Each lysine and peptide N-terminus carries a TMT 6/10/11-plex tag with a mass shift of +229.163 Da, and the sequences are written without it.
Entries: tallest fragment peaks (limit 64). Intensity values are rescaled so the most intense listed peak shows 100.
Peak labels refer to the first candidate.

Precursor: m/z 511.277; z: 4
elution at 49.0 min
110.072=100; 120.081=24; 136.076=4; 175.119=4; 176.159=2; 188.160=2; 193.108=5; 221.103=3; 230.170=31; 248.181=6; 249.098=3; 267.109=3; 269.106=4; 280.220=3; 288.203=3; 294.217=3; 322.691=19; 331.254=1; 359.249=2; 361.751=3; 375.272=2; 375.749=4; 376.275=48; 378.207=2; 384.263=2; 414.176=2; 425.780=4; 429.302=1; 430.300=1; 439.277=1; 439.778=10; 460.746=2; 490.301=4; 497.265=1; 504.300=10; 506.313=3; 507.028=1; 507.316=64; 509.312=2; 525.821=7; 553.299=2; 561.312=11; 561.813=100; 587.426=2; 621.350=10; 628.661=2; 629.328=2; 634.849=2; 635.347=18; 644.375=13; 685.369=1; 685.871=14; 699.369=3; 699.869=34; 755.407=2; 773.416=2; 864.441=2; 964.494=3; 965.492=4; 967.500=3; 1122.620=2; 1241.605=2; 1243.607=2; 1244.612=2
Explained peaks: y1 +K 376.275; y2 +M 507.316; y3 +H 644.375; y3^2 322.691; y4 +E 773.416; y5^2 +F 460.746; b1 +K 587.426; b1^2 294.217; b2^2 +Y 375.749; b3^2 +Q 439.778; b4^2 +E 504.300; b5 +D 1122.620; b5^2 561.813; b6^2 +F 635.347; b7^2 +E 699.869; y1-NH3 359.249; y4-H2O 755.407; y4-H2O^2 378.207; b5-NH3^2 553.299; precursor-NH3^4 507.028; int. EH-H2O 249.098; int. EH 267.109; int. HM 269.106; int. FEH 414.176; immonium H 110.072; immonium F 120.081; immonium Y 136.076; tag ion 230.170
Candidate: KYQEDFEHMK
P(correct): 99%
Cleavages seen: 9 of 9 | Observed mass: 2041.079 Da | Stretches of unproven order: none

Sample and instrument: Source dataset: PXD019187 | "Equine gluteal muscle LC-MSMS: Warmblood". Species: Equus caballus. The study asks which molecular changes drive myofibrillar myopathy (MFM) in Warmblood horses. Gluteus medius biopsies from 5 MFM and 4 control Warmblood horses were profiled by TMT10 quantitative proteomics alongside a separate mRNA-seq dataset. Snap-frozen gluteal muscle in RIPA buffer; FASP trypsin digest; C18 desalting; TMT10 labelling, pooled; OFFGEL fractionation into 12 fractions; EASY-nLC 1200 C18 nano-LC; Q Exactive HF-X, top 20 HCD. Sample conditions: strain: Warmblood; material: gluteus medius muscle; mixed groups: myofibrillar myopathy and control horses in one TMT10 set; extract: RIPA buffer protein extract, tryptic peptides. Digestion protease: trypsin.